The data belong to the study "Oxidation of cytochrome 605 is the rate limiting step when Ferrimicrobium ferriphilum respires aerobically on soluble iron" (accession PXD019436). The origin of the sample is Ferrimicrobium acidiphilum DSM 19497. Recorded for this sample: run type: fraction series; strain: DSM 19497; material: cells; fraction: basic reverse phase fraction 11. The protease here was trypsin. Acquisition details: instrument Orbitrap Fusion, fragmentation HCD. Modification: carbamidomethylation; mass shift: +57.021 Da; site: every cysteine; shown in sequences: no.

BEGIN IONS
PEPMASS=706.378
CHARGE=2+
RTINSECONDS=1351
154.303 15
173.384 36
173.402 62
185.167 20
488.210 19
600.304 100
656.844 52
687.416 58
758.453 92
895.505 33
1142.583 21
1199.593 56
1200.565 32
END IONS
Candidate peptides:
- VIGSCHAGLTQLR: very high, 99%
Monoisotopic mass: 1410.7402 Da; Intensity explained: 72%; Bonds covered: 6 of 12; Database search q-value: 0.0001; Protein match: Exodeoxyribonuclease 7 large subunit (xseA, A0A0D8FT59); Species: Ferrimicrobium acidiphilum; Precursor neutral mass: 1410.741 Da
Marked peaks:
a2	185.167
y11++	600.304
y12++	656.844
y6	687.416
y7	758.453
y8	895.505
y10	1142.583
y11	1199.593